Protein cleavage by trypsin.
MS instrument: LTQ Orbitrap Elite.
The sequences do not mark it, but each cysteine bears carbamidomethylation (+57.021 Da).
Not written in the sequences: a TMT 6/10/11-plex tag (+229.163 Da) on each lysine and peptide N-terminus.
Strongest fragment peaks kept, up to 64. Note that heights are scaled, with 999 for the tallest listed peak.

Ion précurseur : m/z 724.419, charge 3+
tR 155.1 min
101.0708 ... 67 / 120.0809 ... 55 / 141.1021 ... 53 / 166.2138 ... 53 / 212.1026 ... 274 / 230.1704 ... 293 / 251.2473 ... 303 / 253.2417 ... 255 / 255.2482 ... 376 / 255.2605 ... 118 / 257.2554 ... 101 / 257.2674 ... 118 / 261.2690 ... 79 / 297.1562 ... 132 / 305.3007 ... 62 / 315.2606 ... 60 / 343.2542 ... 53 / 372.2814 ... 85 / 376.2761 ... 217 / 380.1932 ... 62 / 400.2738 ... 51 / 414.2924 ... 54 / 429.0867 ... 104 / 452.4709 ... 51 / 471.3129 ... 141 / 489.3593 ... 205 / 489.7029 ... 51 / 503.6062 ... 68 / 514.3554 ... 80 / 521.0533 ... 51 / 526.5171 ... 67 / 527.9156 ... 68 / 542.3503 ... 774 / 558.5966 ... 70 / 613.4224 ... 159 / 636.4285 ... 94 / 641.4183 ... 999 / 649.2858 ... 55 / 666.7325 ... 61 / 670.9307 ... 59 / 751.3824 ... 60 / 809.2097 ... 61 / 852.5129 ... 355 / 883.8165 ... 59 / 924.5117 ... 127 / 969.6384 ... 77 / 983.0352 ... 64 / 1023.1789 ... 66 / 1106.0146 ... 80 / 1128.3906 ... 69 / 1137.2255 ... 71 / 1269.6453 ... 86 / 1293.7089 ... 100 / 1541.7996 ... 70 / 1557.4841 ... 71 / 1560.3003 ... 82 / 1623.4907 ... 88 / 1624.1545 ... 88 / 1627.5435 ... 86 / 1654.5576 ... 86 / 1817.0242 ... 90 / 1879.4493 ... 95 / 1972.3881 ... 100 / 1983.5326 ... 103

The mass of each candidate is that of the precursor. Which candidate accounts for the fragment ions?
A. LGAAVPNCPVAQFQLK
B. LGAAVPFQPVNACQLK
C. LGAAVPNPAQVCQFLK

C, peptide LGAAVPNPAQVCQFLK. Matched ions (b and y): 8 for A, 7 for B and 10 for C.

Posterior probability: 99%
Interpreted peaks: 376.2761: y1, 489.3593: y2, 636.4285: y3, 924.5117: y5, 343.2542: b1, 400.2738: b2, 471.3129: b3, 542.3503: b4, 641.4183: b5, 852.5129: b7, 315.2606: a1, 372.2814: a2, 514.3554: a4, 613.4224: a5, 297.1562: int. PAQ, 380.1932: int. PNPA, 101.0708: Imm-Q, 120.0809: Imm-F, 230.1704: tag ion